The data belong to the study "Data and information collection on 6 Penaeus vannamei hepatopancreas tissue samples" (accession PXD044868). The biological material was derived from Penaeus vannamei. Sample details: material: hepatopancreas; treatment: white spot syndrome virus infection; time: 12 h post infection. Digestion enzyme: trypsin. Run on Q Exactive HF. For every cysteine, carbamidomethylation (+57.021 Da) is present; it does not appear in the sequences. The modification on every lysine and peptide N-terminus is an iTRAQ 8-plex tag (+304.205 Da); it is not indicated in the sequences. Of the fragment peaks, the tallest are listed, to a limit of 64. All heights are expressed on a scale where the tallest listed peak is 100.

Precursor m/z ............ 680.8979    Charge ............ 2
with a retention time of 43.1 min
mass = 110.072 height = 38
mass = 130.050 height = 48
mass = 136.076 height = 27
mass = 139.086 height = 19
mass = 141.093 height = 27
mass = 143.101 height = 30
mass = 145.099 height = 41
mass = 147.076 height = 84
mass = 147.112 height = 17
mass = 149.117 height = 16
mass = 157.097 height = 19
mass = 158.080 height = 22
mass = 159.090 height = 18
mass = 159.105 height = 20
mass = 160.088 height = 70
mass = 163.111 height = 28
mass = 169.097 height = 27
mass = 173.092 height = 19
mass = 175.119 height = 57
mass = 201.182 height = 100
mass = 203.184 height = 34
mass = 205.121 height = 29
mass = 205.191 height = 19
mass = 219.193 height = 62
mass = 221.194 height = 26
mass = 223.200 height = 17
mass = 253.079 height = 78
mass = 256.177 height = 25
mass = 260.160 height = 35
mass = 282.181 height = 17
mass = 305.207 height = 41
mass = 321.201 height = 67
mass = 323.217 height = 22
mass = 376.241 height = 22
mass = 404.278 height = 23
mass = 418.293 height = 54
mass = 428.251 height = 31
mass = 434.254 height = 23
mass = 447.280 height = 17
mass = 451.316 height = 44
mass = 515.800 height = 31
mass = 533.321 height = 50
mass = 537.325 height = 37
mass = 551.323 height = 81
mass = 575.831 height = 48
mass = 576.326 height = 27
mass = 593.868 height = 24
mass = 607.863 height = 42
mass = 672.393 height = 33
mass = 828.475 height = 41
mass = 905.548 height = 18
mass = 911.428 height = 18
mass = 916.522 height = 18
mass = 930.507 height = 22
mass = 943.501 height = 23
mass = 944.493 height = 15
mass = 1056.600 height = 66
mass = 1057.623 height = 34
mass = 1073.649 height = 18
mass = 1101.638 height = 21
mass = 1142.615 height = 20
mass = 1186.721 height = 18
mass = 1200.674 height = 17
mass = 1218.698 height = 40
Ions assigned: y1 = 147.076, b7^2+ = 551.323, b1 = 418.293, b2 = 533.321, y1-NH3 = 130.050, b8^2+ = 607.863, y7 = 828.475, y2 = 260.160, p-NH3^2+ = 672.393, b6^2+ = 515.800, y4 = 428.251, y8 = 943.501, b7 = 1101.638, b5-NH3 = 916.522, PAL internal = 282.181
Sequence: LDRPFPALQ (prob. 0.98)
Modified residues: only the fixed ones; Elemental formula: C56[13C]7H101N16[15N]O16; Monoisotopic mass: 1359.7817 Da; Error: -0.4 ppm; Intensity explained: 28%; Bonds covered: 6 of 8; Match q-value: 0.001; Measured neutral mass: 1359.781 Da; Specificity: one end was not made by the enzyme; Residues whose order the peaks leave open: R3-F5